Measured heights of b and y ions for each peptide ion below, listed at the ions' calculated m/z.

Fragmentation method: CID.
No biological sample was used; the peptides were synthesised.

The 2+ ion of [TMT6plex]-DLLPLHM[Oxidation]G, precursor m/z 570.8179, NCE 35
#1 223.075: 7 y2
#2 285.639: 4 y5++
#3 345.197: 8 b1
#4 360.134: 20 y3
#5 458.281: 29 b2
#6 459.784: 100 b6++
#7 473.218: 2 y4
#8 533.302: 93 b7++
#9 668.418: 4 b4
#10 683.354: 2 y6
#11 781.502: 66 b5
#12 796.439: 3 y7
#13 918.561: 15 b6

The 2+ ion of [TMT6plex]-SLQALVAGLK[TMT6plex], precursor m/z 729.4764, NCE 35
#1 317.202: 18 b1
#2 376.276: 36 y1
#3 430.286: 26 b2
#4 489.360: 13 y2
#5 546.381: 86 y3
#6 558.345: 63 b3
#7 617.418: 100 y4
#8 629.382: 67 b4
#9 716.487: 64 y5
#10 742.466: 61 b5
#11 829.571: 42 y6
#12 841.534: 91 b6
#13 900.608: 54 y7
#14 912.572: 52 b7
#15 969.593: 20 b8
#16 1028.667: 33 y8
#17 1082.677: 18 b9
#18 1141.751: 16 y9

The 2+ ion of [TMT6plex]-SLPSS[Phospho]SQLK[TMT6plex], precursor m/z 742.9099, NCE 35
#1 317.202: 20 b1
#2 376.276: 46 y1
#3 430.286: 76 b2
#4 479.744: 3 y6++
#5 489.360: 19 y2
#6 527.339: 2 b3
#7 528.270: 6 y7++
#8 584.812: 3 y8++
#9 614.371: 10 b4
#10 617.418: 14 y3
#11 704.450: 100 y4
#12 868.401: 3 b6
#13 871.449: 8 y5
#14 958.481: 28 y6
#15 996.460: 10 b7
#16 1055.534: 52 y7
#17 1109.544: 10 b8
#18 1168.618: 5 y8

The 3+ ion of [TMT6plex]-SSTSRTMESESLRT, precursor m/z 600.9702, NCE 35
#1 374.711: 25 b5++
#2 411.204: 6 y7++
#3 476.283: 44 y4
#4 490.755: 6 b7++
#5 505.282: 12 b3
#6 555.277: 75 b8++
#7 592.314: 6 b4
#8 663.314: 100 b10++
#9 692.357: 69 y6
#10 706.830: 50 b11++
#11 742.854: 12 y13++
#12 763.372: 50 b12++
#13 821.400: 38 y7
#14 952.440: 19 y8
#15 1053.488: 19 y9

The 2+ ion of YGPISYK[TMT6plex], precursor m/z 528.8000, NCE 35
#1 318.145: 5 b3
#2 370.231: 3 y4++
#3 376.276: 29 y1
#4 418.758: 100 y5++
#5 431.229: 15 b4
#6 447.268: 12 y6++
#7 518.261: 11 b5
#8 539.339: 54 y2
#9 626.371: 84 y3
#10 681.324: 7 b6
#11 739.455: 5 y4
#12 836.508: 2 y5

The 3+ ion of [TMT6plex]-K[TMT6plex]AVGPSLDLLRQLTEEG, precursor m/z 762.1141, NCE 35
#1 294.218: 8 b1++
#2 329.736: 19 b2++
#3 379.270: 25 b3++
#4 407.781: 19 b4++
#5 435.172: 2 y4
#6 456.308: 4 b5++
#7 499.824: 21 b6++
#8 548.256: 4 y5
#9 556.366: 13 b7++
#10 587.428: 10 b1
#11 613.879: 100 b8++
#12 643.851: 4 y11++
#13 658.465: 17 b2
#14 670.421: 40 b9++
#15 676.315: 2 y6
#16 726.963: 13 b10++
#17 735.894: 6 y13++
#18 805.014: 25 b11++
#19 813.938: 4 y15++
#20 814.555: 12 b4
#21 832.416: 12 y7
#22 869.043: 15 b12++
#23 911.608: 13 b5
#24 925.585: 46 b13++
#25 945.500: 12 y8
#26 976.109: 29 b14++
#27 998.640: 2 b6
#28 1040.630: 44 b15++
#29 1058.584: 40 y9
#30 1173.611: 12 y10
#31 1226.751: 6 b8
#32 1286.695: 4 y11
#33 1373.727: 2 y12
#34 1452.919: 2 b10
#35 1470.780: 6 y13
#36 1527.801: 13 y14
#37 1626.870: 2 y15

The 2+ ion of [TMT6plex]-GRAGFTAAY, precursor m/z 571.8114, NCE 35
#1 182.081: 8 y1
#2 253.118: 7 y2
#3 359.714: 2 b5++
#4 410.237: 16 b6++
#5 428.719: 34 y8++
#6 443.293: 3 b2
#7 445.756: 54 b7++
#8 481.274: 100 b8++
#9 514.330: 2 b3
#10 718.420: 2 b5
#11 819.467: 3 b6
#12 856.431: 2 y8
#13 890.505: 12 b7
#14 961.542: 9 b8

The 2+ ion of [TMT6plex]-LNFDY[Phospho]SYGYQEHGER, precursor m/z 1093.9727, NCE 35
#1 343.254: 8 b1
#2 361.183: 5 y3
#3 457.297: 15 b2
#4 498.242: 27 y4
#5 604.366: 9 b3
#6 627.284: 9 y5
#7 719.393: 100 b4
#8 755.343: 12 y6
#9 865.828: 3 y13++
#10 913.885: 2 b12++
#11 918.406: 9 y7
#12 922.849: 4 y14++
#13 942.396: 2 b13++
#14 962.422: 10 b5
#15 975.428: 31 y8
#16 1006.917: 11 b14++
#17 1049.454: 8 b6
#18 1138.491: 16 y9
#19 1212.518: 11 b7
#20 1225.523: 13 y10
#21 1269.539: 8 b8
#22 1432.602: 12 b9
#23 1468.553: 66 y11
#24 1560.661: 11 b10
#25 1583.580: 7 y12
#26 1689.703: 18 b11
#27 1730.648: 11 y13
#28 1826.762: 6 b12
#29 1844.691: 11 y14
#30 1883.784: 2 b13

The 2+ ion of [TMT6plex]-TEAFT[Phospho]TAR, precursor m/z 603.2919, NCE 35
#1 175.119: 16 y1
#2 246.156: 12 y2
#3 331.218: 13 b1
#4 338.147: 4 y5++
#5 347.204: 100 y3
#6 373.665: 4 y6++
#7 438.187: 5 y7++
#8 460.260: 45 b2
#9 528.218: 12 y4
#10 531.298: 29 b3
#11 675.286: 6 y5
#12 678.366: 21 b4
#13 746.323: 25 y6
#14 859.380: 4 b5
#15 875.366: 3 y7
#16 960.428: 1 b6
#17 1031.465: 16 b7

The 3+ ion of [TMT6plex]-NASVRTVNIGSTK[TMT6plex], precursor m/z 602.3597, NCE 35
#1 188.642: 2 y1++
#2 344.213: 12 b1
#3 367.734: 1 y5++
#4 376.276: 34 y1
#5 379.230: 17 b5++
#6 415.250: 15 b2
#7 424.756: 1 y6++
#8 429.753: 7 b6++
#9 474.290: 3 y7++
#10 477.323: 17 y2
#11 479.288: 8 b7++
#12 502.282: 16 b3
#13 536.309: 39 b8++
#14 564.355: 25 y3
#15 592.851: 34 b9++
#16 621.377: 100 y4
#17 652.398: 7 y10++
#18 664.878: 13 b11++
#19 695.914: 15 y11++
#20 715.402: 18 b12++
#21 731.433: 23 y12++
#22 734.461: 19 y5
#23 757.452: 2 b5
#24 848.504: 17 y6
#25 858.500: 2 b6
#26 947.572: 8 y7
#27 957.568: 4 b7
#28 1048.620: 10 y8
#29 1071.611: 3 b8
#30 1184.695: 2 b9
#31 1241.716: 2 b10
#32 1328.748: 1 b11

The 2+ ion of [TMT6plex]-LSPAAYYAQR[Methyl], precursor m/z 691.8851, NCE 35
#1 317.193: 2 y2
#2 343.254: 54 b1
#3 357.682: 1 y5++
#4 388.230: 4 y3
#5 430.286: 61 b2
#6 520.762: 3 y9++
#7 551.294: 8 y4
#8 598.376: 12 b4
#9 669.413: 35 b5
#10 714.357: 9 y5
#11 785.394: 9 y6
#12 832.477: 49 b6
#13 856.431: 6 y7
#14 953.484: 100 y8
#15 995.540: 22 b7
#16 1040.516: 93 y9
#17 1066.577: 22 b8
#18 1194.636: 29 b9